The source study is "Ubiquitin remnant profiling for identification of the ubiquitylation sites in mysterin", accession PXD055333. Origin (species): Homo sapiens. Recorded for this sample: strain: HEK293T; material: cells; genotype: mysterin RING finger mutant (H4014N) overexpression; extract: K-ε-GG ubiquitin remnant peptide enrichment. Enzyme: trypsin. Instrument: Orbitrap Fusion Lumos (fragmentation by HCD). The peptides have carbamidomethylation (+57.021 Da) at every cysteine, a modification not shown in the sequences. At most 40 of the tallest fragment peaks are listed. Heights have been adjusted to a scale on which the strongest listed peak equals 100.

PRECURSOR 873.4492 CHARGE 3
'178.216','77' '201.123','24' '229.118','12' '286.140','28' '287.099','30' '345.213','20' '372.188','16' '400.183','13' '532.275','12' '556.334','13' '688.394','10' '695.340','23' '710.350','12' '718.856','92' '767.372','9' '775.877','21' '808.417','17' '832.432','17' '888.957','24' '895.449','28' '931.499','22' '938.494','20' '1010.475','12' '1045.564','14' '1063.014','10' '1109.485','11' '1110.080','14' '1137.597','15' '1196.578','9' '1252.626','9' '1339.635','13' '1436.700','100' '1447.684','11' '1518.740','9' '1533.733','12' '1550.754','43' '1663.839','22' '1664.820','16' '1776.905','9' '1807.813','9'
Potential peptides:
1. GDNLETLVLLNPSDK[GG]SLYDELR (confident)
Mods: a diglycine remnant of ubiquitin on K15
Elemental formula: C113H184N30O41
Monoisotopic mass: 2617.3235 Da
Explained intensity: 69%
Protein: Microtubule-associated protein 1S (MAP1S, Q66K74)
Location: 82-103
Species: Homo sapiens
Order not shown by the fragments: G1-N3, T6-L7, D19-R22
Labelled peaks:
'178.216','77' [?] '201.123','24' [int. SL] '229.118','12' [?] '286.140','28' [?] '287.099','30' [b3] '345.213','20' [?] '372.188','16' [a4] '400.183','13' [b4] '532.275','12' [y4] '556.334','13' [?] '688.394','10' [?] '695.340','23' [y5] '710.350','12' [y11-17^2] '718.856','92' [y11^2] '767.372','9' [y12-17^2] '775.877','21' [y12^2] '808.417','17' [y6] '832.432','17' [y13^2] '888.957','24' [y14^2] '895.449','28' [y7] '931.499','22' [?] '938.494','20' [y15^2] '1010.475','12' [?] '1045.564','14' [y17^2] '1063.014','10' [?] '1109.485','11' [?] '1110.080','14' [y18^2] '1137.597','15' [y8] '1196.578','9' [?] '1252.626','9' [y9] '1339.635','13' [y10] '1436.700','100' [y11] '1447.684','11' [?] '1518.740','9' [?] '1533.733','12' [y12-17] '1550.754','43' [y12] '1663.839','22' [y13] '1664.820','16' [?] '1776.905','9' [y14] '1807.813','9' [?]